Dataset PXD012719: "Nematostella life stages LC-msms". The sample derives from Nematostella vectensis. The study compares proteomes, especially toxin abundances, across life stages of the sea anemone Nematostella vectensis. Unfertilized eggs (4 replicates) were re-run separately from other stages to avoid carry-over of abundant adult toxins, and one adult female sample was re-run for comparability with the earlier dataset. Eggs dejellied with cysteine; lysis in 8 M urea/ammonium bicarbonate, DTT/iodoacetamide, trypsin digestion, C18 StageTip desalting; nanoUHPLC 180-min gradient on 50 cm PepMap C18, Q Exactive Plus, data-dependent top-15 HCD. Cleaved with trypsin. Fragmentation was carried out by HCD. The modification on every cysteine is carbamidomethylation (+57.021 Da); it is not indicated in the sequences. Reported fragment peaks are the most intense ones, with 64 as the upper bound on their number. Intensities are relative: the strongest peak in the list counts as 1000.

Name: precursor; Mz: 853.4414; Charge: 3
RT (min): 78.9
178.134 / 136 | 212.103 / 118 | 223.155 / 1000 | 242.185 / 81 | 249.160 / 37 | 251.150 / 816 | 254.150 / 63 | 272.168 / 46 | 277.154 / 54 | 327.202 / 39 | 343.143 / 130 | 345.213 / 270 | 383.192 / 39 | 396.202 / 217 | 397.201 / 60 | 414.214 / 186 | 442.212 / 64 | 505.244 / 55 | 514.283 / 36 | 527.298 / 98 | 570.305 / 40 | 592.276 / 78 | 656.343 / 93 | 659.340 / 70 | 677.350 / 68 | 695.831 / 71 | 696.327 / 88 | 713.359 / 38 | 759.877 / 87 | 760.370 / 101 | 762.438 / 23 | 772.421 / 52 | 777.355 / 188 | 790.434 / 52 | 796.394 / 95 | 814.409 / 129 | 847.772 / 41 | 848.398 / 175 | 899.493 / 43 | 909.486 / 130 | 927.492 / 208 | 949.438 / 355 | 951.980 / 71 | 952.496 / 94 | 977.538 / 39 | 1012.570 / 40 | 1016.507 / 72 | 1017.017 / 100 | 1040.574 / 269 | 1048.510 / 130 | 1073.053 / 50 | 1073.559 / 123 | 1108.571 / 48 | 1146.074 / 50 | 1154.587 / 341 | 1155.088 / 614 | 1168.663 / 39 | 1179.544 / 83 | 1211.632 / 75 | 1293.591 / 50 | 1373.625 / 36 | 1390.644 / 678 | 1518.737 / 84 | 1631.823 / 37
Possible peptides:
1) HIYLEGTLLKPNMVTAGQSCPTK, 0.99
PTMs: only the fixed ones | Calculated monoisotopic mass: 2557.3033 Da | Protein match: Fructose-bisphosphate aldolase (NEMVEDRAFT_v1g244812, A7SF13) | Location: 219-241 | Taxon: Nematostella vectensis | Neutral mass: 2557.302 Da | Peptide ends: one end was not made by the enzyme
Assignments: 223.155 [a2], 251.150 [b2], 1390.644 [y13], 1155.088 [y21^2+ isotope], 949.438 [y9], 1154.587 [y21^2+], 345.213 [y3], 1040.574 [b9], 396.202 [b3-18], 927.492 [b8], 777.355 [y7], 414.214 [b3], 848.398 [y8], 343.143 [int. PNM], 909.486 [b8-18], 1048.510 [y10], 814.409 [b7], 1073.559 [y20^2+ isotope], 212.103 [int. PN], 1017.017 [y19^2+ isotope], 527.298 [b4], 796.394 [b7-18], 656.343 [b5], 696.327 [y13^2+ isotope], 759.877 [y14^2+], 1518.737 [y14], 1179.544 [y11], 242.185 [int. LK], 592.276 [y5], 1016.507 [y19^2+], 695.831 [y13^2+], 442.212 [int. PNMV], 505.244 [y4], 277.154 [int. IY], 1073.053 [y20^2+], 1146.074 [y21-17^2+], 1293.591 [y12], 899.493 [a8], 847.772 [p-17^3+], 327.202 [y3-18], 1168.663 [b10], 713.359 [b6], 1631.823 [y15], 249.160 [int. IY-28], 1373.625 [y13-17]